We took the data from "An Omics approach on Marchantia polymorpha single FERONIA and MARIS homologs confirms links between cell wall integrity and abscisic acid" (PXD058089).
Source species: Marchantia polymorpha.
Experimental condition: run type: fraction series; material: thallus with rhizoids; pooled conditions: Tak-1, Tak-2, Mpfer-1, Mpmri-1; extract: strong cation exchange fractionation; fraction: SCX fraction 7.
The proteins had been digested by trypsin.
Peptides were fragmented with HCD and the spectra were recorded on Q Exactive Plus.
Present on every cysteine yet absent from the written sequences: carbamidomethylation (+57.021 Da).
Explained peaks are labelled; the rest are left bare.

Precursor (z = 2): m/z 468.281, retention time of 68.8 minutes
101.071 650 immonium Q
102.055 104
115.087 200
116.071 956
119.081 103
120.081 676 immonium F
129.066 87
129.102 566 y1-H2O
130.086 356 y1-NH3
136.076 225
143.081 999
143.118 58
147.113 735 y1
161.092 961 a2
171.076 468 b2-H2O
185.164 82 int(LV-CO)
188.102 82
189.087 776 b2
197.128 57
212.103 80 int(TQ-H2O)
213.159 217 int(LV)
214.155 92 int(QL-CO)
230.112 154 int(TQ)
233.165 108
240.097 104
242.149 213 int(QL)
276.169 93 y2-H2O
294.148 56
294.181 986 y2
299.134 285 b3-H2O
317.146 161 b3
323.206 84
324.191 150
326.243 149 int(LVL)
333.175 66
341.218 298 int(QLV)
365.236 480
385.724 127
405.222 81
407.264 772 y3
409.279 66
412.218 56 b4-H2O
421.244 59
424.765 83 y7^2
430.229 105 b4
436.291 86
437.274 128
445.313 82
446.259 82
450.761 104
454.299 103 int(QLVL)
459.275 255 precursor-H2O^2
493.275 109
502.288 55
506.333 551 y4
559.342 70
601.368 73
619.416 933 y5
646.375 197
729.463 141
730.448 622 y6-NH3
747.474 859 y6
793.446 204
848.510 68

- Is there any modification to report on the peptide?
  The answer is no.

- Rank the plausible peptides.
  STQLVLFK (confident, 99%)

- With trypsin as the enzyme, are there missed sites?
  Count: 0.

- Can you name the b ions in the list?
  b2, b3 and b4.

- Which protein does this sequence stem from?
  Uncharacterized protein (AXG93_2549s1000, A0A176W197), residues 925 to 932 (not unique: other genes encoding it, 2).

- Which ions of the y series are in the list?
  y1, y2, y3, y4, y5, y6 and y7.